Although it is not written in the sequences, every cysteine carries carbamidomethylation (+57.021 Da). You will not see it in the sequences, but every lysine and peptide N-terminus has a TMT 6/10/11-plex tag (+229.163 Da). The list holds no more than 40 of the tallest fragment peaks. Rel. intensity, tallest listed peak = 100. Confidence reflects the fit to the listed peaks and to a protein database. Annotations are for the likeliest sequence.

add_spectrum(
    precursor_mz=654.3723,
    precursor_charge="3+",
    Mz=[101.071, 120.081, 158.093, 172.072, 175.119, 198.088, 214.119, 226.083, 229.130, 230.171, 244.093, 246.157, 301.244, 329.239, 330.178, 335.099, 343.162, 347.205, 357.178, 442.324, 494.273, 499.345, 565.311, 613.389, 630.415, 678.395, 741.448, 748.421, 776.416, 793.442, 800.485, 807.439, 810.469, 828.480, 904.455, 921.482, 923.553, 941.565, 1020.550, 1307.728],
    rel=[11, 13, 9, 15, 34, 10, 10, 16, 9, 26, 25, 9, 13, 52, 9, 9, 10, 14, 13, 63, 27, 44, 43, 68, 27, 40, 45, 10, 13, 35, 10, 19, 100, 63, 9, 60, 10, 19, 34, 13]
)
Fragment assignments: [(175.119, "y1 +R"), (246.157, "y2 +A"), (347.205, "y3 +T"), (494.273, "y4 +F"), (565.311, "y5 +A"), (678.395, "y6 +L"), (807.439, "y7 +E"), (921.482, "y8 +N"), (1020.550, "y9 +V"), (329.239, "b1 +V"), (442.324, "b2 +I"), (499.345, "b3 +G"), (613.389, "b4 +N"), (741.448, "b5 +Q"), (828.480, "b6 +S"), (941.565, "b7 +L"), (158.093, "y1-NH3"), (229.130, "y2-NH3"), (330.178, "y3-NH3"), (904.455, "y8-NH3"), (810.469, "b6-H2O"), (923.553, "b7-H2O"), (301.244, "a1"), (800.485, "a6"), (172.072, "internal GN"), (214.119, "internal VN"), (226.083, "internal NE-H2O"), (244.093, "internal NE"), (343.162, "internal VNE"), (357.178, "internal NEL"), (101.071, "imm. Q"), (120.081, "imm. F"), (230.171, "intact tag")]
Candidate: VIGNQSLVNELAFTAR
Estimated probability: 0.99
Precursor error: +0.3 ppm | Intensity explained: 89% | Backbone bonds with an ion: 15 of 15 | Source protein: Delta(3,5)-Delta(2,4)-dienoyl-CoA isomerase, mitochondrial (ECH1, Q13011) | Residues the ladder does not order: none

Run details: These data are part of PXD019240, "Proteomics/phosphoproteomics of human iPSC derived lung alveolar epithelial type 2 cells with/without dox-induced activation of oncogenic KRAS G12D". Origin (species): Homo sapiens. Recorded for this sample: strain: iPSC line with NKX2-1 GFP and SFTPC tdTomato reporters; material: iPSC-derived alveolar epithelial type 2 cells; genotype: doxycycline-inducible KRAS G12D in AAVS1; extract: whole proteome; tmt mix: doxycycline vs vehicle. Proteins were proteolysed with trypsin. Run on Q Exactive HF-X. The peak lists were processed by MaxQuant, which moves fragments of known charge to their 1+ m/z.